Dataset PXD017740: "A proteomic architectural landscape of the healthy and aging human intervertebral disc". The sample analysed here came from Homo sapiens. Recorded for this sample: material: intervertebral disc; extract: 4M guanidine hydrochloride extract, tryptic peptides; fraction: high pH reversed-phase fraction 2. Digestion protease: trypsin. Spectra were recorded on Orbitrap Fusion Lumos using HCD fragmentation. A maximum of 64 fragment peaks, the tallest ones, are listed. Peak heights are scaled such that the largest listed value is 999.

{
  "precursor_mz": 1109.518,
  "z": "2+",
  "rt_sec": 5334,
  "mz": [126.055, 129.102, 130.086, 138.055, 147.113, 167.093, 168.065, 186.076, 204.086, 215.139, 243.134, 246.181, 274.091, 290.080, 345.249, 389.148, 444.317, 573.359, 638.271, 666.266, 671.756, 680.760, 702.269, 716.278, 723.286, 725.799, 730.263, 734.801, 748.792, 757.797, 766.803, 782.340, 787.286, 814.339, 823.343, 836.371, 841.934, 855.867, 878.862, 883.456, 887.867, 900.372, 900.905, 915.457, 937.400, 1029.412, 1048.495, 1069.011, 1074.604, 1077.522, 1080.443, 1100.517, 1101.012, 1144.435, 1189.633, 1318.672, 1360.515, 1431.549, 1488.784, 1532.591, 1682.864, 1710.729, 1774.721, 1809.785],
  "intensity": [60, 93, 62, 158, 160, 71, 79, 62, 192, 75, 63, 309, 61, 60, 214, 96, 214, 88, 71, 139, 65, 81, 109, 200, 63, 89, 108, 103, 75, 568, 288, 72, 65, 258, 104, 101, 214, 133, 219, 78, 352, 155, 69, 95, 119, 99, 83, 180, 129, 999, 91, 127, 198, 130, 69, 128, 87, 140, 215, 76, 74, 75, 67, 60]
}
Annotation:
147.11	y1 +K
246.18	y2 +V
345.25	y3 +V
444.32	y4 +V
573.36	y5 +E
1074.60	y10
1189.63	y11 +D
1318.67	y12 +E
1488.78	y14 +GI
1682.86	y15 +H(+57.02)
841.93	y15^2+
915.46	y16^2+ +M(+15.99)
290.08	b2 +C(+57.02)E
389.15	b3 +V
730.26	b5 +M(+15.99)H(+57.02)
787.29	b6 +G
900.37	b7 +I
1029.41	b8 +E
1144.44	b9 +D
1360.52	b11 +SE
680.76	b11^2+
1431.55	b12 +A
716.28	b12^2+
1532.59	b13 +T
766.80	b13^2+
823.34	b14^2+ +L
1774.72	b15 +E
887.87	b15^2+
937.40	b16^2+ +V
129.10	y1-H2O
130.09	y1-NH3
883.46	y16-CH4SO^2+
666.27	b5-CH4SO
723.29	b6-CH4SO
836.37	b7-CH4SO
1080.44	b9-CH4SO
671.76	b11-H2O^2+
757.80	b13-H2O^2+
814.34	b14-H2O^2+
1710.73	b15-CH4SO
878.86	b15-H2O^2+
1809.79	b16-CH4SO
702.27	a5
1077.52	prec-CH4SO^2+
1100.52	prec-H2O^2+
1101.01	prec-NH3^2+
215.14	internal TL
243.13	internal IE
Interpretation: C(+57.02)EVM(+15.99)H(+57.02)GIEDSEATLEVVVK
Assignment confidence: 0.90
Modifications: carbamidomethylation on C1, oxidation on M4 and carbamidomethylation on H5
Theoretical neutral mass: 2217.0293 Da
Explained intensity: 83%
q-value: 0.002
From protein: Aggrecan core protein (ACAN, P16112)
Observed mass: 2217.021 Da